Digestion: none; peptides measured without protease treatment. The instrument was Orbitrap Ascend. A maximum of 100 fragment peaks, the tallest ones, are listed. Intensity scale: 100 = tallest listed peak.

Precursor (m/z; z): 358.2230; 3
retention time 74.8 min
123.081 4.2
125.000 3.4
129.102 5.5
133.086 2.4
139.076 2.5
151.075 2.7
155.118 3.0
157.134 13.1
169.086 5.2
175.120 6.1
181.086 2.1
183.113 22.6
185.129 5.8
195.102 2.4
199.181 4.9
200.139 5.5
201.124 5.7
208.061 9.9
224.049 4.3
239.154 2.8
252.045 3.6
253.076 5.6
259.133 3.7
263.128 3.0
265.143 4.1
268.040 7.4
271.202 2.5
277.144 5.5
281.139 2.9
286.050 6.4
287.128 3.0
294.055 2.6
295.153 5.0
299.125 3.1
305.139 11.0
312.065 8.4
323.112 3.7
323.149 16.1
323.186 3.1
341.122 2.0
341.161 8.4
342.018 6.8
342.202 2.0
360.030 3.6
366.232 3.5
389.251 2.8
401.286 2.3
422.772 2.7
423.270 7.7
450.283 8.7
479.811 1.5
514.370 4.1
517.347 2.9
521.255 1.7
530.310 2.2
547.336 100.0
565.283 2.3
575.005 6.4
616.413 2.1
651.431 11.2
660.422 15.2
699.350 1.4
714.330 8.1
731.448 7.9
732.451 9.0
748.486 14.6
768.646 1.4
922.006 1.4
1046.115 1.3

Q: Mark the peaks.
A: y_1 +R at 175.120, y_3 +FK at 450.283, y_4 +P at 547.336, y_5 +L at 660.422, y_6^2 +A at 366.232, y_7^2 +L at 422.772, b_3 +EVL at 342.202, y_4-NH3 at 530.310, a_2 at 201.124

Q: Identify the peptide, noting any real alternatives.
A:
* EVLALPFKR 99%

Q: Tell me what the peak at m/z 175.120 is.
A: The peak at m/z 175.120 is y_1: the last residue (R), charge 1+.